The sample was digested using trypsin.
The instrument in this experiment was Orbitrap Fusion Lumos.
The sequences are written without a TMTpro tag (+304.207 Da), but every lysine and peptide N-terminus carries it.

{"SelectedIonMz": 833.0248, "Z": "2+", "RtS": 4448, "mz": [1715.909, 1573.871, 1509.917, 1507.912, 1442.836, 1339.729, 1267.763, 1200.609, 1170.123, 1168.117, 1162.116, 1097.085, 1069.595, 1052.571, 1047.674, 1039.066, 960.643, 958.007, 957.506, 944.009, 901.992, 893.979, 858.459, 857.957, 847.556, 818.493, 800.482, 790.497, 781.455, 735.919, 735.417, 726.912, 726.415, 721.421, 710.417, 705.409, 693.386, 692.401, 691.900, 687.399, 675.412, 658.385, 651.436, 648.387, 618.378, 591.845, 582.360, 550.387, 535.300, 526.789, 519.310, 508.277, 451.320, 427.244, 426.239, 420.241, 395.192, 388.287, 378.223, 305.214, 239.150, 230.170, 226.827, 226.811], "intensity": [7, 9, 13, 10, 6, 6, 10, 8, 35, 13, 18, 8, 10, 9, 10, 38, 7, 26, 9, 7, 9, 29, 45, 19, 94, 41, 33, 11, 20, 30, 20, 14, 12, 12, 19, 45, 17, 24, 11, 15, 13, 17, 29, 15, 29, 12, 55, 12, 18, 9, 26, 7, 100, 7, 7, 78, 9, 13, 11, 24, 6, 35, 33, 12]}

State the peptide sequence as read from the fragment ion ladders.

Precursor m/z 833.0248 at 2+ works out to 1664.035 Da neutral mass.

y series, read from the C-terminus, starting from water plus a proton (19.018):
y1 451.320: +432.302 = K(+304.21)
y2 550.387: +99.067 = V
y3 651.436: +101.049 = T
y5 847.556: +196.120 = perhaps P + V (order unknown)
y6 960.643: +113.087 = L/I
y7 1047.674: +87.031 = S
MH+ exceeds the last y ion by 617.37, corresponding to a gap that this step does not resolve

Beginning at a proton (1.007), read the b ions from the N-terminus:
b1 420.241: +419.234 = D with the terminal +304.21
b2 519.310: +99.069 = V
b3 618.378: +99.068 = V
b4 705.409: +87.031 = S
b5 818.493: +113.084 = L/I

Reading, N- to C-terminus: DVVSL<gap 196.120>TVK (unresolved stretches are given as masses). Each L may be isoleucine.

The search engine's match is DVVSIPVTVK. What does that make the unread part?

PV accounts for the 196.120 gap (calc. 196.121).
The whole peptide comes to 1664.037 Da, against 1664.035 measured.

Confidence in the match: 0.99
Peak labels: 451.320 is y1, 550.387 is y2, 651.436 is y3, 847.556 is y5, 960.643 is y6, 1047.674 is y7, 420.241 is b1, 519.310 is b2, 618.378 is b3, 705.409 is b4, 818.493 is b5, 687.399 is b4-H2O, 800.482 is b5-H2O, 790.497 is a5, 305.214 is tag ion
Another precursor seems to contribute: DVRPPAELISSMNAQMK (3+, m/z 832.46): 582.360 is y2, 675.412 is b3, 710.417 is y3, 781.455 is y4, 1069.595 is b7, 1200.609 is y8